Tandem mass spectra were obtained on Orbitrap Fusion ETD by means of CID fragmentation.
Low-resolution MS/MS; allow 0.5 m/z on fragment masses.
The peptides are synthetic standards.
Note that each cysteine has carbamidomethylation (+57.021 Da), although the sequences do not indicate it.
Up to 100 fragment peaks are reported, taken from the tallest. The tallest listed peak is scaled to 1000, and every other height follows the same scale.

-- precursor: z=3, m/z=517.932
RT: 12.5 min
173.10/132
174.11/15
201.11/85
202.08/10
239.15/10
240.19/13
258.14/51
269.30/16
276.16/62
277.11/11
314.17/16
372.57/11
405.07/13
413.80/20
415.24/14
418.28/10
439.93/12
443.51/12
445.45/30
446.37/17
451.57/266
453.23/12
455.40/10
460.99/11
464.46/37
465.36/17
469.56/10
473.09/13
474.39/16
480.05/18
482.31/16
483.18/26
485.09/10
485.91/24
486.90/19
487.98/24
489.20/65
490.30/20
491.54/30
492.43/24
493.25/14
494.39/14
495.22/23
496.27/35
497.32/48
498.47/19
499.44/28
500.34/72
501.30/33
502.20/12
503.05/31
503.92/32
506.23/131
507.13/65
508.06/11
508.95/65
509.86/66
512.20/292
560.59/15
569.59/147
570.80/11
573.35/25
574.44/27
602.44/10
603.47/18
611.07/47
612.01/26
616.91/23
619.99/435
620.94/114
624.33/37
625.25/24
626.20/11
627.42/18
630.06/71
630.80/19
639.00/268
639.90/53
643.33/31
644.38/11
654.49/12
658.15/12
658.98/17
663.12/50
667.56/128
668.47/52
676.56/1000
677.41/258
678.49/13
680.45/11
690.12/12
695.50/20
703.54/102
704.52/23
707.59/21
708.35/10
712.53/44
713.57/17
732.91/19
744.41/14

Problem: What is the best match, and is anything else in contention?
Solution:
#1 SLITHQQTHTEEK: 99%

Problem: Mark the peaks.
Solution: 173.10 [a2], 201.11 [b2], 258.14 [y2-H2O], 276.16 [y2], 451.57 [y11 3+], 506.23 [y4], 512.20 [precursor-H2O 3+], 569.59 [y9 2+], 619.99 [y10 2+], 639.00 [b11 2+], 643.33 [y5], 644.38 [y5 iso1], 667.56 [y11-H2O 2+], 676.56 [y11 2+], 703.54 [b12 2+]

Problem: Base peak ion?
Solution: At m/z 676.56 the ion is y11 2+, which denotes the last 11 residues (ITHQQTHTEEK), charge 2+.

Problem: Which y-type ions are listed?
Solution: y2, y4, y5, y9, y10 and y11.

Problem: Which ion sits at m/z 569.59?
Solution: m/z 569.59 is y9 2+: the last 9 residues (HQQTHTEEK), charge 2+.

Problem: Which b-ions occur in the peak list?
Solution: b2, b11 and b12.